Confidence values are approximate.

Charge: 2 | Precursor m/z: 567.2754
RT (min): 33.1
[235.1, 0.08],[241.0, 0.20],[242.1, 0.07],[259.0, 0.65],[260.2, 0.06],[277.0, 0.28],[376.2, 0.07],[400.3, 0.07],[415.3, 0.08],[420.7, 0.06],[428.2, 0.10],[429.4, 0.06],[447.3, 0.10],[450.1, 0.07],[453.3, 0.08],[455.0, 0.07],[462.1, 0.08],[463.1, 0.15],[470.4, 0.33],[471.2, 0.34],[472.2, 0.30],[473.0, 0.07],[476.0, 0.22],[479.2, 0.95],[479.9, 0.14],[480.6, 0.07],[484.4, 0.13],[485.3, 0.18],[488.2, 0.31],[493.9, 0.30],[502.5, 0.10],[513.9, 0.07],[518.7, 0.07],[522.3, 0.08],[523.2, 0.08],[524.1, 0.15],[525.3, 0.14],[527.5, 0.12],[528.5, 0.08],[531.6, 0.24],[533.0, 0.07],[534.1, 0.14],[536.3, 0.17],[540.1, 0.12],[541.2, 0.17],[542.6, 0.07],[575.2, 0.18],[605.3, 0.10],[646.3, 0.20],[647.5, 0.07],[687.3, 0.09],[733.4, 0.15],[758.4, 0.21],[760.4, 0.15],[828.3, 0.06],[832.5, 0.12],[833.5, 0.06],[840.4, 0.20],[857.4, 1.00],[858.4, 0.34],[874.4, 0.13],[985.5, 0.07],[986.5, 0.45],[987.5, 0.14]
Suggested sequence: ASTNNAKAVEE
Reliability: 99%
Calculated mass: 1132.5360 Da
Precursor error: +0.2 ppm
Cleavages seen: 8 of 10
Species: Schizosaccharomyces pombe
Precursor neutral mass: 1132.536 Da
Order taken from the database: A1-T3
Fragment matches: y2 = 277.0 | y3 = 376.2 | y4 = 447.3 | y5 = 575.2 | y6 = 646.3 | y7 = 760.4 | y8 = 874.4 | b5 = 488.2 | b7 = 687.3 | b8 = 758.4 | b9 = 857.4 | b10 = 986.5 | b10(2+) = 493.9 | y9-18(2+) = 479.2 | b5-17 = 471.2 | b6-18 = 541.2 | b9-17 = 840.4 | y6 iso1 = 647.5 | b9 iso1 = 858.4 | b10 iso1 = 987.5

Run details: Sampled organism(s): Schizosaccharomyces pombe OY26. The proteins were cleaved with Glu-C. The spectra come from LTQ Orbitrap Elite, and fragmentation was by CID. Fragments were measured at unit resolution, so match them within 0.5 m/z.